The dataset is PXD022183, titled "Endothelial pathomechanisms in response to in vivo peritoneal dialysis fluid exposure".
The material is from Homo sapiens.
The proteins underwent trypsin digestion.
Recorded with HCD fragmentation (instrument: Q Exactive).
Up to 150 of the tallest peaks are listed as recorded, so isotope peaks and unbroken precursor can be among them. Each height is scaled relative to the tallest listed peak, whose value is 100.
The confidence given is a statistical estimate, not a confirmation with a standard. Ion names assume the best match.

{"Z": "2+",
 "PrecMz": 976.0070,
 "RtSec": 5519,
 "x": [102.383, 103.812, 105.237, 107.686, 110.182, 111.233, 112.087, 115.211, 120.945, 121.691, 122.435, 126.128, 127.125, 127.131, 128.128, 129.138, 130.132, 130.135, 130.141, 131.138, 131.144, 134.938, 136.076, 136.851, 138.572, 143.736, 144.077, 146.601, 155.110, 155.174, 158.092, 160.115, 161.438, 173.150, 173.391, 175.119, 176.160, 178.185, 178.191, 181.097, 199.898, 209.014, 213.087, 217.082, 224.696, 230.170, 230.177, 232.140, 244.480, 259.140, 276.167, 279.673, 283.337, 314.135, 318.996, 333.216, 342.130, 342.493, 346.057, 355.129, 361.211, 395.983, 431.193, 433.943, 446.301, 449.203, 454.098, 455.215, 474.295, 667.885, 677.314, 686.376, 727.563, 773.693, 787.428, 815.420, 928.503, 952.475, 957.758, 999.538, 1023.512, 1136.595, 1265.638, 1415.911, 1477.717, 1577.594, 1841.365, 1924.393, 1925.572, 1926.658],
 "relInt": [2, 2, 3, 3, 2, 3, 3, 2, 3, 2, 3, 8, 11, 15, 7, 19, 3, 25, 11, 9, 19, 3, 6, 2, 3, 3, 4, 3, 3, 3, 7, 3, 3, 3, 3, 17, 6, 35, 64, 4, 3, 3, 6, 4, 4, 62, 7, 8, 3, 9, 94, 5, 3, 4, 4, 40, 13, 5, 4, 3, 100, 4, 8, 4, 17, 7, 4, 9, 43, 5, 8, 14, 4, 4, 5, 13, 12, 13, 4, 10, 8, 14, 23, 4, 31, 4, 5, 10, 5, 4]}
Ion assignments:
ion	m/z
y1	175.12
y2	276.17
y8	952.48
y9	1023.51
y10	1136.60
y11	1265.64
y13	1477.72
b1	361.21
b2	474.30
b4	686.38
b5	815.42
b6	928.50
b7	999.54
y1-NH3	158.09
y2-NH3	259.14
a1	333.22
a2	446.30
a5	787.43
internal PD	213.09
internal DT	217.08
internal PDE	342.13
internal PTYS	449.20
internal IPDE	455.22
internal PTYSLD	677.31
Imm-R-NH3	112.09
Imm-Y	136.08
tag ion	230.17
reporter	126.13
reporter	127.13
reporter	127.13
reporter	128.13
reporter	129.14
reporter	130.13
reporter	130.14
reporter	130.14
reporter	131.14
reporter	131.14
Proposed sequence: [+229.1629]-MIPDELAPTYSLDTR (secure, 99%)
Modifications: a TMT 6/10/11-plex tag on the N-terminus | Chemical formula: C83[13C]4H140N19[15N]O28S | Monoisotopic mass: 1949.9971 Da | Error: +1.2 ppm | Cleavages seen: 8 of 14 | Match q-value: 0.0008 | Protein's organism: Homo sapiens | Precursor neutral mass: 1949.999 Da | Termini: one end was not made by the enzyme | Order taken from the database: P3-D4, P8-D13